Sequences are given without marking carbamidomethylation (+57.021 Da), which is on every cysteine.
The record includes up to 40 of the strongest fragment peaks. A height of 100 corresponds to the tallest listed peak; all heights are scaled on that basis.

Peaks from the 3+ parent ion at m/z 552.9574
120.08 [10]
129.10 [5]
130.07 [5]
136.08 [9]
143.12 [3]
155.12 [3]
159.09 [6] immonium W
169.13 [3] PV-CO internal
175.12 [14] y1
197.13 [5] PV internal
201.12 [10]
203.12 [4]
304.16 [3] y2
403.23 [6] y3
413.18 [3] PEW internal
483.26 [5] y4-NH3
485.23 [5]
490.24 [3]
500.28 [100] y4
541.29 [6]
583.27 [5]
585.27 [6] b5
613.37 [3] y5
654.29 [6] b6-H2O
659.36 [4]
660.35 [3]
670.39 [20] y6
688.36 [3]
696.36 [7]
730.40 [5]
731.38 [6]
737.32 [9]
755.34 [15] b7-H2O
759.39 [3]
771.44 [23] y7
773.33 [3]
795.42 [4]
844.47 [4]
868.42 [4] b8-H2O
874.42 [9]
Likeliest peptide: TPEWASTITGIPVER, probability 0.99
Calculated monoisotopic mass: 1655.8519 Da; Error: -0.9 ppm; Matched intensity: 63%; Residues the ladder does not order: T1-A5, S6-I8

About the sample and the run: Derived from Enterobacter cloacae. Protease used: trypsin. These spectra were measured on Q Exactive Plus. Fragment m/z values are singly charged equivalents where a charge could be assigned, and as recorded otherwise.